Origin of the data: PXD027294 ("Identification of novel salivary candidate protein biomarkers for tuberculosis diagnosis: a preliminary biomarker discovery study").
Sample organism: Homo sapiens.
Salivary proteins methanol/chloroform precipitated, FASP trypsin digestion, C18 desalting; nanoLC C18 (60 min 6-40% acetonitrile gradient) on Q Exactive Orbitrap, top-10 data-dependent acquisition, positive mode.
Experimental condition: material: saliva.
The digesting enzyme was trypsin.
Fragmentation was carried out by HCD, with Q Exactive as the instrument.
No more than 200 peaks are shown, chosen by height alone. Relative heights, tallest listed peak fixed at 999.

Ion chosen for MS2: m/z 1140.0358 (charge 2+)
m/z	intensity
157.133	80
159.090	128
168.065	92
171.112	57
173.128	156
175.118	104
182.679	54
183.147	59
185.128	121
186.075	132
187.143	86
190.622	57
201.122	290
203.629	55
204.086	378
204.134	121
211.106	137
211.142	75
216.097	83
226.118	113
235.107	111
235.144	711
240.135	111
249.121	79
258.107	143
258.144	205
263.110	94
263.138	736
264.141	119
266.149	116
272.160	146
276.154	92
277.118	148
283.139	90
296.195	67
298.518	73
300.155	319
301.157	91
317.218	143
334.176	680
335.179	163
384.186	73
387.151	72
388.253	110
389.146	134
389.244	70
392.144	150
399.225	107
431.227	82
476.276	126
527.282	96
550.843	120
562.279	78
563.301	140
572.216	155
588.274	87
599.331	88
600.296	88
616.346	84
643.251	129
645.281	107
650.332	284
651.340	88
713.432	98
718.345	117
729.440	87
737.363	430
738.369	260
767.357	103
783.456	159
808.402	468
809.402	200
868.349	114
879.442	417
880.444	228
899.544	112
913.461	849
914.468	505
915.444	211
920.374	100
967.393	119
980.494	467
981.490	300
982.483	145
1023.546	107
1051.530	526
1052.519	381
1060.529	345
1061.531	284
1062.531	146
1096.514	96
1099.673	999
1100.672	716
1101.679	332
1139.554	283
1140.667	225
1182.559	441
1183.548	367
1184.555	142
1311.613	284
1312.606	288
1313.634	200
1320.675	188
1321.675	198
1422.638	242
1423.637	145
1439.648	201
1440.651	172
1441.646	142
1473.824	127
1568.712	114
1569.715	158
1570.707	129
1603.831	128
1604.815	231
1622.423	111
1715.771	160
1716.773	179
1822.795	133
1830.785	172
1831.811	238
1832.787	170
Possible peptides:
- YVALDFENEM[Oxidation]ATAASSSSLEK (good)
Mods: oxidation on M10
Elemental formula: C97H151N23O38S
Calculated monoisotopic mass: 2278.0311 Da
Precursor mass error: +11.4 ppm
Explained intensity: 31%
Backbone bonds with an ion: 14 of 20
Cleavage: one end was not made by the enzyme
Stretches of unproven order: Y1-V2, F6-M10, E20-K21
Peak annotations: 276.154: y2 | 389.244: y3 | 476.276: y4 | 563.301: y5 | 650.332: y6 | 737.363: y7 | 808.402: y8 | 879.442: y9 | 980.494: y10 | 1051.530: y11 | 1832.787: y17 | 263.138: b2 | 334.176: b3 | 562.279: b5 | 258.144: y2-H2O | 235.144: a2 | 300.155: internal ALD | 392.144: internal DFE | 399.225: internal VALD | 264.141: b2 13C | 301.157: internal ALD 13C | 335.179: b3 13C | 651.340: y6 13C | 738.369: y7 13C | 809.402: y8 13C | 880.444: y9 13C | 981.490: y10 13C